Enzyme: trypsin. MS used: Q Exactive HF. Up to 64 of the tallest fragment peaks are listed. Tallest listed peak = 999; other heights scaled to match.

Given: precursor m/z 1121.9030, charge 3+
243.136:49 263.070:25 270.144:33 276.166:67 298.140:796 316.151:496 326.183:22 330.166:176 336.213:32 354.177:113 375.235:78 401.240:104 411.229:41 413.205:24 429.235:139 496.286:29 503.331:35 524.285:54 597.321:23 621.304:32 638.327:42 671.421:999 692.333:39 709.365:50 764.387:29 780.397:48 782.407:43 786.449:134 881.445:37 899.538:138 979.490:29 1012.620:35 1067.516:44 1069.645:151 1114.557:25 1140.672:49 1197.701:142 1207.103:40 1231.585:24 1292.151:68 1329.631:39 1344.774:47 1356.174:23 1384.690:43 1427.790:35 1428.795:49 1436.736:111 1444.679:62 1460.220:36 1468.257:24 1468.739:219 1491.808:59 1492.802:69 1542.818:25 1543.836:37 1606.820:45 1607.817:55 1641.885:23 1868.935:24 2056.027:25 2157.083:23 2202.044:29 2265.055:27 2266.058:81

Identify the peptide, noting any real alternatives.
  VSELPAGQGLNAATGEYVDM(ox)FGAGIIDPAKVTR, firm

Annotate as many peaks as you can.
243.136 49 int(EL)
263.070 25 int(DM(ox))
270.144 33 ?
276.166 67 y2
298.140 796 b3-H2O
316.151 496 b3
326.183 22 ?
330.166 176 int(SEL)
336.213 32 y6²⁺
354.177 113 int(PAGQ)
375.235 78 y3
401.240 104 a4
411.229 41 b4-H2O
413.205 24 ?
429.235 139 b4
496.286 29 ?
503.331 35 y4
524.285 54 int(PAGQGL)
597.321 23 b6
621.304 32 ?
638.327 42 ?
671.421 999 y6
692.333 39 ?
709.365 50 ?
764.387 29 b8-H2O
780.397 48 ?
782.407 43 b8
786.449 134 y7
881.445 37 ?
899.538 138 y8
979.490 29 ?
1012.620 35 y9
1067.516 44 ?
1069.645 151 y10
1114.557 25 ?
1140.672 49 y11
1197.701 142 y12
1207.103 40 ?
1231.585 24 ?
1292.151 68 ?
1329.631 39 ?
1344.774 47 y13
1356.174 23 ?
1384.690 43 ?
1427.790 35 ?
1428.795 49 ?
1436.736 111 ?
1444.679 62 ?
1460.220 36 ?
1468.257 24 y29²⁺
1468.739 219 ?
1491.808 59 y14
1492.802 69 y14 iso1
1542.818 25 ?
1543.836 37 ?
1606.820 45 y15
1607.817 55 y15 iso1
1641.885 23 ?
1868.935 24 y17
2056.027 25 ?
2157.083 23 ?
2202.044 29 ?
2265.055 27 ?
2266.058 81 ?

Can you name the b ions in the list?
b3, b4, b6 and b8.

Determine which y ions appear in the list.
y2, y3, y4, y6, y7, y8, y9, y10, y11, y12, y13, y14, y15, y17 and y29.

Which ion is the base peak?
m/z 671.421 is assigned as y6, that is, the last 6 residues (PAKVTR), charge 1+.

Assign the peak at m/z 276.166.
That peak, m/z 276.166, is y2: the last 2 residues (TR), charge 1+.